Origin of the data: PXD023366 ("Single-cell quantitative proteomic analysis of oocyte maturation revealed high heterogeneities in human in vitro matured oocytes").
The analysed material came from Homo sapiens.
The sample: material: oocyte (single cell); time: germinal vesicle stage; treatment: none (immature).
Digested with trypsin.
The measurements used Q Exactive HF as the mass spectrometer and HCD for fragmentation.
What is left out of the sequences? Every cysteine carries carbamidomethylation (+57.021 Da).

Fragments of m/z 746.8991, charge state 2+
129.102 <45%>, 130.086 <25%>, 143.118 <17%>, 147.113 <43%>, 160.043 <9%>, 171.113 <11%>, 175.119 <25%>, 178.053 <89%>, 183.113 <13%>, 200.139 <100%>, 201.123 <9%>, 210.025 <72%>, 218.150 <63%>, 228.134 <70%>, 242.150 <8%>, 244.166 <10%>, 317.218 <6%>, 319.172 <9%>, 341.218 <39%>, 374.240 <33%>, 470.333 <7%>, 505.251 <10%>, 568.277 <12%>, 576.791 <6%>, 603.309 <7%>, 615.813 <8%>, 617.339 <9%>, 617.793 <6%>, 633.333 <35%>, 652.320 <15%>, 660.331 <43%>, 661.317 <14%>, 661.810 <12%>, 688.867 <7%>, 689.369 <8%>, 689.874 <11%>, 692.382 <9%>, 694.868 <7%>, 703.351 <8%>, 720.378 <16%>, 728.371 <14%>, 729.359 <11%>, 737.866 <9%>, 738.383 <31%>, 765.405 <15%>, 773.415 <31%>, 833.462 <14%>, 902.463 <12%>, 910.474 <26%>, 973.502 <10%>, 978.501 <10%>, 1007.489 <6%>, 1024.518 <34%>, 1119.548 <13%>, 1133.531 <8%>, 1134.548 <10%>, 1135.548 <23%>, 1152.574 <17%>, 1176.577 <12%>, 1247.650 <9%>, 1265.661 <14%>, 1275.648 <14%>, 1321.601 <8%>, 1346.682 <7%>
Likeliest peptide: NLLQNHLGNDGVAK [confident, 99%]
Modifications: none
Calculated mass: 1491.7794 Da
Mass error: +2.9 ppm
Protein match: NACHT, LRR and PYD domains-containing protein 11 (NLRP11, P59045)
Location: 923-936
Organism: Homo sapiens
Measured neutral mass: 1491.784 Da
Identified fragments: 129.102 y1-H2O; 130.086 y1-NH3; 143.118 int. LG-CO; 147.113 y1; 171.113 int. LG; 200.139 a2; 201.123 y2-NH3; 218.150 y2; 228.134 b2; 242.150 int. LQ; 317.218 y3; 341.218 b3; 374.240 y4; 568.277 y11-NH3²⁺; 576.791 y11²⁺; 603.309 y6; 633.333 y12²⁺; 660.331 y7; 689.874 y13²⁺; 692.382 a6; 703.351 b6-NH3; 720.378 b6; 738.383 precursor-NH3²⁺; 773.415 y8; 833.462 b7; 910.474 y9; 1007.489 y10-NH3; 1024.518 y10; 1119.548 b10; 1135.548 y11-NH3; 1152.574 y11; 1176.577 b11; 1247.650 y12-H2O; 1265.661 y12; 1275.648 b12; 1346.682 b13